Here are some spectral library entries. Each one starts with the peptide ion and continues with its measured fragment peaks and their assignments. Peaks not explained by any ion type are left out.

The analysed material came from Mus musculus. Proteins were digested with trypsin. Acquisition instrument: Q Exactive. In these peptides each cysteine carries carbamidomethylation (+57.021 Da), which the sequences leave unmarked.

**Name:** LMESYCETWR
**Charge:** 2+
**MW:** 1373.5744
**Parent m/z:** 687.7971
# mass  Abund  ion
102.056  10  imm. E
104.054  19  imm. M
112.087  3  imm. R-17
133.044  15  imm. C(cam)
136.076  35  imm. Y
158.093  4  y1-17
159.092  8  imm. W
175.119  32  y1
217.137  100  a2
233.095  10  int(ME-28)
245.132  37  b2
261.090  14  int(ME)
290.081  3  int(CE)
361.198  12  y2
391.130  3  int(CET)
462.246  22  y3
591.290  14  y4
751.320  32  y5
914.380  15  y6
1001.418  49  y7
1112.441  13  y8-18
1130.457  66  y8
1261.486  11  y9
END
Probability: 0.99

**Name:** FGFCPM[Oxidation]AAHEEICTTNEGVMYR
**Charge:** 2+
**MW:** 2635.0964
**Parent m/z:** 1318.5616
# mass  Abund  ion
205.096  14  b2
352.163  23  b3
365.129  17  int(GFC)
387.169  15  int(PM[Oxidation]AA)
469.225  20  y3
512.194  20  b4
625.310  61  y5
834.347  31  b14^2
969.445  18  y8
971.417  18  b9-64
1030.962  78  y18-64^2
1035.422  17  b9
1062.975  50  y18^2
1230.522  57  y10
1310.058  23  precursor-17^2
1343.605  46  y11
1472.652  44  y12
1473.658  57  y12 M+1
1601.711  82  y13
1738.783  100  y14
1809.785  61  y15
1880.827  44  y16
END
Probability: 0.99

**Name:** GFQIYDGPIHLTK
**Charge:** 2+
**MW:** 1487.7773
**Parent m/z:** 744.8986
# mass  Abund  ion
110.072  47  imm. H
120.081  88  imm. F
129.103  37  y1-18
136.076  53  imm. Y
147.114  12  y1
177.103  100  a2
205.099  70  b2
251.150  14  int(IH)
333.157  73  b3
498.306  33  y4
765.462  52  y7
880.489  11  y8
1043.547  33  y9
END
Probability: 0.99